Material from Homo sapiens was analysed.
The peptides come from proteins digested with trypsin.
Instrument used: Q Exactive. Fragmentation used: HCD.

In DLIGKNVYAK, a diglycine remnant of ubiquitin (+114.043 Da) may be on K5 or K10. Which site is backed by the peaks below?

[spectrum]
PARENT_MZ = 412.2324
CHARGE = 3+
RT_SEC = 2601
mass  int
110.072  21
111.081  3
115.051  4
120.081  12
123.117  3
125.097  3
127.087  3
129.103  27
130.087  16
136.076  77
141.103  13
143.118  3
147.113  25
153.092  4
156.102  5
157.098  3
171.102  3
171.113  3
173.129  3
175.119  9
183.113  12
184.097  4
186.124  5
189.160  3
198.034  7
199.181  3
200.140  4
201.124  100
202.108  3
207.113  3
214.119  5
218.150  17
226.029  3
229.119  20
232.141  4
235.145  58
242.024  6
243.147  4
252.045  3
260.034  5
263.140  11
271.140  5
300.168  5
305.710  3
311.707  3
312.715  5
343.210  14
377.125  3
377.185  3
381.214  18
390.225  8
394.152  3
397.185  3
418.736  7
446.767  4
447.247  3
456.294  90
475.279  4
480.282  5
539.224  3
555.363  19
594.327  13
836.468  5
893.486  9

The modification is assigned to K5: DLIGK(gg)NVYAK. Take y1 at 147.113, y2 at 218.150 and y4 at 480.282: this evidence fits K5 and not K10.

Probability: 99%
Marked peaks:
* 129.103 = y1-H2O
* 130.087 = y1-NH3
* 136.076 = immonium Y
* 143.118 = internal-IG-CO
* 147.113 = y1
* 171.113 = internal-IG
* 186.124 = internal-NV-CO
* 200.140 = y2-H2O
* 201.124 = a2
* 214.119 = internal-NV
* 218.150 = y2
* 229.119 = b2
* 235.145 = internal-VY-CO
* 263.140 = internal-VY
* 300.168 = internal-GK(gg)
* 377.185 = internal-NVY
* 381.214 = y3
* 418.736 = y6++
* 447.247 = y7++
* 480.282 = y4
* 594.327 = y5
* 836.468 = y6
* 893.486 = y7